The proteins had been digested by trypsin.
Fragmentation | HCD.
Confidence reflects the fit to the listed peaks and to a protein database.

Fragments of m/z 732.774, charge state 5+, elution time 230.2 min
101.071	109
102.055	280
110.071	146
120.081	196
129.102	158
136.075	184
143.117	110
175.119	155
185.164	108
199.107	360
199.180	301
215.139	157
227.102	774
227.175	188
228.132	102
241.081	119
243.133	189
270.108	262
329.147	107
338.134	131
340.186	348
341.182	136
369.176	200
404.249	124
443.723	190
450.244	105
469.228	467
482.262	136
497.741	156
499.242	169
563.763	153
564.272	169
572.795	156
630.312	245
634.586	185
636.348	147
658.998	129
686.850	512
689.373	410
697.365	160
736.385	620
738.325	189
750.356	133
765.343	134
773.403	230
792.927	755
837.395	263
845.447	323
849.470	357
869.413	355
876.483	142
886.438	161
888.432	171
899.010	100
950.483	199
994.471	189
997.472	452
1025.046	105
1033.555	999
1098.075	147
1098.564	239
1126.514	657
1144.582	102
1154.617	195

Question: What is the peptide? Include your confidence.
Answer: ILFHGEGDQEPELEPGDVIIVLDQKDHSVFQR (very high)

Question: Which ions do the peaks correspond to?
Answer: 1033.555 -> y18++; 227.102 -> internal EP; 792.927 -> y13++; 1126.514 -> b10; 736.385 -> y12++; 686.850 -> y11++; 469.228 -> internal EPEL; 997.472 -> b9; 689.373 -> y18+++; 199.107 -> internal EP-CO; 849.470 -> y14++; 869.413 -> b8; 340.186 -> internal PEL; 845.447 -> y22+++; 199.180 -> a2; 102.055 -> E immonium; 837.395 -> b15-H2O++; 270.108 -> internal PGD; 630.312 -> y10++; 773.403 -> y6; 369.176 -> internal PGDV; 120.081 -> F immonium; 1154.617 -> y20++; 243.133 -> internal EL; 227.175 -> b2; 888.432 -> y7; 499.242 -> b9++; 697.365 -> b6; 215.139 -> internal EL-CO; 572.795 -> y9++; 175.119 -> y1; 563.763 -> b10++; 636.348 -> y5; 1098.075 -> y19++; 110.071 -> H immonium; 482.262 -> internal PGDVI; 101.071 -> Q immonium; 1025.046 -> y18-NH3++; 450.244 -> y3; 1144.582 -> y9; 899.010 -> y15++

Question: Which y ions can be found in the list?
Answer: y1, y3, y5, y6, y7, y9, y10, y11, y12, y13, y14, y15, y18, y19, y20 and y22.

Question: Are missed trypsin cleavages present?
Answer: 1; cleavage was missed after K25.

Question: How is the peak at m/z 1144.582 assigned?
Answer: The peak at m/z 1144.582 belongs to y9, i.e. the last 9 residues (QKDHSVFQR), charge 1+.